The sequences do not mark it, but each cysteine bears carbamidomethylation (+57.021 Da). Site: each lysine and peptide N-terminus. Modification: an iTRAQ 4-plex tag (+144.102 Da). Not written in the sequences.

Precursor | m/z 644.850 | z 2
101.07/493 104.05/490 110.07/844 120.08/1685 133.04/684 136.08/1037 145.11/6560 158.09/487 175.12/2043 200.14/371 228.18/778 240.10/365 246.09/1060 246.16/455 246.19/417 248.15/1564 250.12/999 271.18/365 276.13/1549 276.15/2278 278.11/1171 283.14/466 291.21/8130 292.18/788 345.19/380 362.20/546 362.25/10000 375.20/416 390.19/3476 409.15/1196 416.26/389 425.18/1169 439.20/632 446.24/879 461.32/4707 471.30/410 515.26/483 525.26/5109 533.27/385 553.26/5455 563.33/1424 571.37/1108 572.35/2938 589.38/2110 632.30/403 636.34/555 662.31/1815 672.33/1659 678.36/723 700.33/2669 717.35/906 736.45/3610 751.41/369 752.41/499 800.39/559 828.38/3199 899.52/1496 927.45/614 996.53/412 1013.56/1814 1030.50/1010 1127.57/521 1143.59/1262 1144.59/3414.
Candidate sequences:
- MNYFQVAK	99%
Modifications: only the fixed ones
Matched intensity: 77%
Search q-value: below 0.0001
Protein match: Ubiquitin carboxyl-terminal hydrolase 7 (Usp7, Q6A4J8)
Protein's organism: Mus musculus
Measured neutral mass: 1287.685 Da
Explained peaks: 362.25 (y2), 291.21 (y1), 145.11 (intact tag), 553.26 (b3), 525.26 (a3), 461.32 (y3), 736.45 (y5), 390.19 (b2), 828.38 (b5), 572.35 (y4-NH3), 700.33 (b4), 276.15 (b1), 589.38 (y4), 1013.56 (y7), 120.08 (immonium F), 672.33 (a4), 248.15 (a1), 276.13 (internal FQ), 899.52 (y6), 278.11 (internal NY), 425.18 (internal NYF), 571.37 (y4-H2O), 136.08 (immonium Y), 250.12 (internal NY-CO), 446.24 (internal FQVA), 439.20 (internal YFQ), 927.45 (b6), 800.39 (a5), 636.34 (prec-NH3^2), 362.20 (a2), 101.07 (immonium Q), 104.05 (immonium M), 375.20 (internal FQV), 996.53 (y7-NH3)

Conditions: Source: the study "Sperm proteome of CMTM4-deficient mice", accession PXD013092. Sample from Mus musculus. Sample details: material: sperm; itraq mix: Cmtm4 knockout and wild type. Digestion of the proteins employed trypsin. Instrument: Q Exactive.